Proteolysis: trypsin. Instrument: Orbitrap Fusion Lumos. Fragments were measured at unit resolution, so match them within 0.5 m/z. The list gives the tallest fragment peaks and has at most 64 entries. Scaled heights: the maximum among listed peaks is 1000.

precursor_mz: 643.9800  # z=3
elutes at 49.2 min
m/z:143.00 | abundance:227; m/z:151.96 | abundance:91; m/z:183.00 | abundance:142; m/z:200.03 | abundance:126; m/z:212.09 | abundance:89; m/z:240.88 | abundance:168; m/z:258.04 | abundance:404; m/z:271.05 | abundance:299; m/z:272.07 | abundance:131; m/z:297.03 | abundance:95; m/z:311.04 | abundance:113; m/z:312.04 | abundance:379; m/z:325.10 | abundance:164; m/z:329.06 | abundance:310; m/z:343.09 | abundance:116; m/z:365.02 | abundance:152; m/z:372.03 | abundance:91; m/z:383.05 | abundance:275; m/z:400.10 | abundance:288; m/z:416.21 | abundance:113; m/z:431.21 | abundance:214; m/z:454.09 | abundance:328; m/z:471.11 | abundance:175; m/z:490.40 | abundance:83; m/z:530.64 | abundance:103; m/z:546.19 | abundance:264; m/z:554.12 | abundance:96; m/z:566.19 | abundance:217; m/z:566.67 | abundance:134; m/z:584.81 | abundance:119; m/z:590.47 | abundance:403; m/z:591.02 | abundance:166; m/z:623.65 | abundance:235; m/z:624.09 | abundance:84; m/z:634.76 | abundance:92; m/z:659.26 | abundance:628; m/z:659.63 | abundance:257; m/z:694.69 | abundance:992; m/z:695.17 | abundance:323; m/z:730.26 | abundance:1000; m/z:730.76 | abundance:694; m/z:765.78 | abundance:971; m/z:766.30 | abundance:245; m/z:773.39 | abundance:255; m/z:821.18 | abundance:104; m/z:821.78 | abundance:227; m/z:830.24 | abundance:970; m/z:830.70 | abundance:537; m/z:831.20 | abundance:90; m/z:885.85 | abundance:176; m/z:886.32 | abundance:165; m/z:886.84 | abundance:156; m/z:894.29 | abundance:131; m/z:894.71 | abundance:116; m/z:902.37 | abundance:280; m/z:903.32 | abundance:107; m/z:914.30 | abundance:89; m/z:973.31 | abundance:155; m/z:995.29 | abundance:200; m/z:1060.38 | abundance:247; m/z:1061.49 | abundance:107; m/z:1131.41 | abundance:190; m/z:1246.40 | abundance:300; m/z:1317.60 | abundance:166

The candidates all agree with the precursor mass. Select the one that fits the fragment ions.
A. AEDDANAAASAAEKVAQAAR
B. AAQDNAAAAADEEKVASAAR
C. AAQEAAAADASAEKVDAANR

C = AAQEAAAADASAEKVDAANR. Count the b and y ions that match: 2 for A, 6 for B and 23 for C.

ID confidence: 99%
Explained peaks: 730.26 -> y15++, 694.69 -> y14++, 765.78 -> y16++, 830.24 -> y17++, 659.26 -> y13++, 454.09 -> b5-NH3, 1246.40 -> y12, 271.05 -> b3, 400.10 -> b4, 902.37 -> y8, 383.05 -> b4-NH3, 546.19 -> y5, 773.39 -> y7, 1060.38 -> y10, 623.65 -> y12++, 143.00 -> b2, 566.19 -> y11++, 431.21 -> y4, 1131.41 -> y11, 471.11 -> b5, 1317.60 -> y13, 973.31 -> y9, 894.29 -> y18++, 343.09 -> y3-NH3, 416.21 -> y12+++, 1061.49 -> y10 iso1, 903.32 -> y8 iso1, 821.18 -> b18++ or y17-H2O++, 530.64 -> y10++, 554.12 -> y17+++